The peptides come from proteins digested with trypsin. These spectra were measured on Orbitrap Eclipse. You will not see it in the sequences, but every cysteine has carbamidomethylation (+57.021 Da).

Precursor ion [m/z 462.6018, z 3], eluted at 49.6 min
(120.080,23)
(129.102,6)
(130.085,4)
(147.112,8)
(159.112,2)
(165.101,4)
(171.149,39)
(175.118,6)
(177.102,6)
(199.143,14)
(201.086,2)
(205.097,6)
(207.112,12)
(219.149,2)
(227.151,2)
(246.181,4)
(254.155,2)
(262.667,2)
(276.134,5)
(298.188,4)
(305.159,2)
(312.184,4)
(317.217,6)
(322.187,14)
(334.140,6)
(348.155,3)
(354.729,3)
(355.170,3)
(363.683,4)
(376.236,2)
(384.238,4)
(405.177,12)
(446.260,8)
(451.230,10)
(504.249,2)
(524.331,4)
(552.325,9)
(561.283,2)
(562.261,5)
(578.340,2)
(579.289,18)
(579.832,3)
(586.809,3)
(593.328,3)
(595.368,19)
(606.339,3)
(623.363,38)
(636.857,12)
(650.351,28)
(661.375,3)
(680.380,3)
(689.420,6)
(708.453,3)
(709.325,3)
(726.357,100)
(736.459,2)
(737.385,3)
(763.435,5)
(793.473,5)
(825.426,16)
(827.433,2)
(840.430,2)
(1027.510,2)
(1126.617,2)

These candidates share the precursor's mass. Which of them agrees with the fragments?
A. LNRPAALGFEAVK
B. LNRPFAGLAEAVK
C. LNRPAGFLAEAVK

(A)
Matched b and y ions: 15 for A, 8 for B and 9 for C.

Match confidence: 99%
Interpreted peaks:
| m/z | ion |
|---|---|
| 147.112 | y1 |
| 246.181 | y2 |
| 317.217 | y3 |
| 159.112 | y3(2+) |
| 446.260 | y4 |
| 593.328 | y5 |
| 650.351 | y6 |
| 763.435 | y7 |
| 579.832 | y11(2+) |
| 636.857 | y12(2+) |
| 384.238 | b3 |
| 552.325 | b5 |
| 623.363 | b6 |
| 312.184 | b6(2+) |
| 793.473 | b8 |
| 129.102 | y1-18 |
| 130.085 | y1-17 |
| 606.339 | b6-17 |
| 524.331 | a5 |
| 595.368 | a6 |
| 334.140 | int(GFE) |
| 348.155 | int(FEA) |
| 405.177 | int(GFEA) |
| 120.080 | Imm-F |